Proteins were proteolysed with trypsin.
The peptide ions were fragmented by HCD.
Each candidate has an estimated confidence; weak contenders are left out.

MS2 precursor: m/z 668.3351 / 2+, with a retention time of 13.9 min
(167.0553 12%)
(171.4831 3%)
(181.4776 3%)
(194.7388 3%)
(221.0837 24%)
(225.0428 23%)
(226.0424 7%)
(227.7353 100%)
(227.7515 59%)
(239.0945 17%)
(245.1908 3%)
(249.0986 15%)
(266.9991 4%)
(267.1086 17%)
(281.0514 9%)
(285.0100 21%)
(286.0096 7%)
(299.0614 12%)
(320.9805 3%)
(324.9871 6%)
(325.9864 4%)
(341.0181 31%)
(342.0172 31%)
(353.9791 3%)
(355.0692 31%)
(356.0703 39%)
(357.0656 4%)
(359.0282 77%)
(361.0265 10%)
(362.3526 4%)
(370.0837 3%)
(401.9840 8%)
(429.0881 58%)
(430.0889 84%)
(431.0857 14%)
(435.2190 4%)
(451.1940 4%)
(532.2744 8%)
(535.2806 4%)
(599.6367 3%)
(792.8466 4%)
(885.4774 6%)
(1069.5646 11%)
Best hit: [Acetyl]-SHPSPAGKPSNSK (prob. 90%)
Elemental formula: C56H90N18O20; Calculated mass: 1334.6579 Da; Cleavages seen: 4 of 12; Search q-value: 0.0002
Ions assigned: 435.22 y4; 532.27 y5; 885.48 y9; 1069.56 y11; 535.28 y11(2+); 267.11 b2; 451.19 b4; 249.10 b2-H2O